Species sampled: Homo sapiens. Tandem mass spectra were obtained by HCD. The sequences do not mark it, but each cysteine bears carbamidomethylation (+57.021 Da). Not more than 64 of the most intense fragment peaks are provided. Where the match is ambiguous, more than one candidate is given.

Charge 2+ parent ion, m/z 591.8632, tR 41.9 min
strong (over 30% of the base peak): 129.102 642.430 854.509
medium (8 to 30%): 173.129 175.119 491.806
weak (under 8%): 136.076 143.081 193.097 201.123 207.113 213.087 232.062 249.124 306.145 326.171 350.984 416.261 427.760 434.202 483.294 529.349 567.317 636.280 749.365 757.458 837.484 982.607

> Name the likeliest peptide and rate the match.
SIKPDLIQLR
Posterior probability: 0.99

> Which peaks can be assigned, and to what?
a2 = 173.129, y1 = 175.119, b2 = 201.123, int(PD) = 213.087, int(PDL) = 326.171, y3 = 416.261, y7^2+ = 427.760, y8-NH3^2+ = 483.294, y8^2+ = 491.806, y4 = 529.349, int(PDLIQ) = 567.317, y5 = 642.430, y6 = 757.458, y7-NH3 = 837.484, y7 = 854.509, y8 = 982.607

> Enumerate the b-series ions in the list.
b2.

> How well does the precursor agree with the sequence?
Calculation gives m/z 591.8639, hence an error of -1.1 ppm.

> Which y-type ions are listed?
y1, y3, y4, y5, y6, y7 and y8.